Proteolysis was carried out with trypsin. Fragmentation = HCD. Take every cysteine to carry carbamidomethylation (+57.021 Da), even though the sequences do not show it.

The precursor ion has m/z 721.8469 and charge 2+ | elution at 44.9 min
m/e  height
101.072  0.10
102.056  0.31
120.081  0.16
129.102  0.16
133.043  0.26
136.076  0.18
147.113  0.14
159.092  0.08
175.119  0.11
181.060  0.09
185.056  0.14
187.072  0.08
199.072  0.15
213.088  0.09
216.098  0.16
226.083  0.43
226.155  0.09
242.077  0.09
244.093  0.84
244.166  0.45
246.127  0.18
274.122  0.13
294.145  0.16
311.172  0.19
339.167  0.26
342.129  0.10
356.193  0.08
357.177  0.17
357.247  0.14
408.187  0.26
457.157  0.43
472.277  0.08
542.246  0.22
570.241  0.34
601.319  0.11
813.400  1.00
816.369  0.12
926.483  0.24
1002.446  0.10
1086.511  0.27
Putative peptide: ENICLPDEDLPK [99%]
Order taken from the database: E1-N2, P6-D7
Peaks accounted for:
y7: 813.400
b2: 244.093
y2: 244.166
internal PDED: 457.157
b2-H2O: 226.083
internal PDEDL: 570.241
a1: 102.056
y9: 1086.511
b3-H2O: 339.167
C(cam) immonium: 133.043
y8: 926.483
internal IC-CO: 246.127
b3: 357.177
y1-H2O: 129.102
a2: 216.098
y1: 147.113
y3: 357.247
internal IC: 274.122
y5: 601.319
internal PDE: 342.129
y2-H2O: 226.155
internal PD: 213.088
y4: 472.277